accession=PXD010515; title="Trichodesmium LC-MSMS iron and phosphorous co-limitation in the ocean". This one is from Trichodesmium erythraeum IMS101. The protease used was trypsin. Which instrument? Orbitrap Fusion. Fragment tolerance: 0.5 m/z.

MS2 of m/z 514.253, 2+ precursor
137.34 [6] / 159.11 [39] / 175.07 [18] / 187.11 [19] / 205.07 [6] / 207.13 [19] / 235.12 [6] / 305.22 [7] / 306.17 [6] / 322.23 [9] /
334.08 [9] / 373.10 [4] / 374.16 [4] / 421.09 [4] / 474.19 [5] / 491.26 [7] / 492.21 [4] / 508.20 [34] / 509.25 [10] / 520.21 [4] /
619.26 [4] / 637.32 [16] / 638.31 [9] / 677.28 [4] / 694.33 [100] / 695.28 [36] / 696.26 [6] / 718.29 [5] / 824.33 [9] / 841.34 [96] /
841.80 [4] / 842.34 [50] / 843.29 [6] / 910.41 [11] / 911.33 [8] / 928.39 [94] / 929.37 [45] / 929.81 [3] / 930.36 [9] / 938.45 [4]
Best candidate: VSFGEWFR (confident)
PTMs: none
Calculated mass: 1026.4923 Da
Share of listed intensity explained: 75%
Protein: 9,9'-di-cis-zeta-carotene desaturase (Tery_3954, Q10XP3)
Organism: Trichodesmium erythraeum
Stretches of unproven order: none
Identified fragments:
694.33	y(5)
841.34	y(6)
928.39	y(7)
929.37	y(7) isotope
695.28	y(5) isotope
508.20	y(3)
187.11	b(2)
175.07	y(1)
637.32	y(4)
910.41	y(7)-H2O
509.25	y(3) isotope
638.31	y(4) isotope
322.23	y(2)
334.08	b(3)
824.33	y(6)-NH3
305.22	y(2)-NH3
491.26	y(3)-NH3
421.09	y(6)++
677.28	y(5)-NH3
520.21	b(5)
619.26	y(4)-H2O
374.16	b(4)-NH3
373.10	b(4)-H2O